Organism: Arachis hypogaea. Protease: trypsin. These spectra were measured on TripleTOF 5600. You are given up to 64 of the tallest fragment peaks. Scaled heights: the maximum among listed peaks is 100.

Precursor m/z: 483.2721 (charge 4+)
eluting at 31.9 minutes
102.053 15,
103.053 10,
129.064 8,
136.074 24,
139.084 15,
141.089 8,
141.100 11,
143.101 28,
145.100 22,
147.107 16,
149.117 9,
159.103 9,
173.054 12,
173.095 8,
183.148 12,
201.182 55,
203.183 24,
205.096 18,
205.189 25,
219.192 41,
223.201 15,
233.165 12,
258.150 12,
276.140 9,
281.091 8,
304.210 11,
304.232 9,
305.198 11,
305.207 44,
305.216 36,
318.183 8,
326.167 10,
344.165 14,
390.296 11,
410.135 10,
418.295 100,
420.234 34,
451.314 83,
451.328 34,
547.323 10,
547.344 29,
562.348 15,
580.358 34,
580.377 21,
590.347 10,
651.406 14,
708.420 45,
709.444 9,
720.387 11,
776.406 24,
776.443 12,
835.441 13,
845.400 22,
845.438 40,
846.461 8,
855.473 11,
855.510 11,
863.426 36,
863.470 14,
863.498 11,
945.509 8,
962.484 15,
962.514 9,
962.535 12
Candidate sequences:
  (itraq8)-LEGDGSVLFGAEK(itraq8) (confidence 99%)
Mods: an iTRAQ 8-plex tag on the N-terminus and an iTRAQ 8-plex tag on K13
Chemical formula: C72[13C]14H140N20[15N]2O27
Mass error: -3.9 ppm
Matched intensity: 37%
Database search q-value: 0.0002
Observed mass: 1929.059 Da
Order not fixed by the main ion series: G3-G5
Peak assignments:
102.053 15 <imm E>,
103.053 10 <unassigned>,
129.064 8 <unassigned>,
136.074 24 <unassigned>,
139.084 15 <unassigned>,
141.089 8 <unassigned>,
141.100 11 <unassigned>,
143.101 28 <unassigned>,
145.100 22 <unassigned>,
147.107 16 <unassigned>,
149.117 9 <unassigned>,
159.103 9 <unassigned>,
173.054 12 <unassigned>,
173.095 8 <unassigned>,
183.148 12 <unassigned>,
201.182 55 <unassigned>,
203.183 24 <unassigned>,
205.096 18 <unassigned>,
205.189 25 <unassigned>,
219.192 41 <unassigned>,
223.201 15 <unassigned>,
233.165 12 <unassigned>,
258.150 12 <unassigned>,
276.140 9 <unassigned>,
281.091 8 <unassigned>,
304.210 11 <unassigned>,
304.232 9 <unassigned>,
305.198 11 <unassigned>,
305.207 44 <unassigned>,
305.216 36 <unassigned>,
318.183 8 <unassigned>,
326.167 10 <unassigned>,
344.165 14 <unassigned>,
390.296 11 <a(1)>,
410.135 10 <unassigned>,
418.295 100 <b(1)>,
420.234 34 <unassigned>,
451.314 83 <y(1)>,
451.328 34 <unassigned>,
547.323 10 <unassigned>,
547.344 29 <b(2)>,
562.348 15 <y(2)-H2O>,
580.358 34 <y(2)>,
580.377 21 <unassigned>,
590.347 10 <unassigned>,
651.406 14 <y(3)>,
708.420 45 <y(4)>,
709.444 9 <unassigned>,
720.387 11 <unassigned>,
776.406 24 <b(5)>,
776.443 12 <unassigned>,
835.441 13 <a(6)>,
845.400 22 <unassigned>,
845.438 40 <b(6)-H2O>,
846.461 8 <unassigned>,
855.473 11 <y(5)>,
855.510 11 <unassigned>,
863.426 36 <b(6)>,
863.470 14 <unassigned>,
863.498 11 <unassigned>,
945.509 8 <unassigned>,
962.484 15 <unassigned>,
962.514 9 <b(7)>,
962.535 12 <unassigned>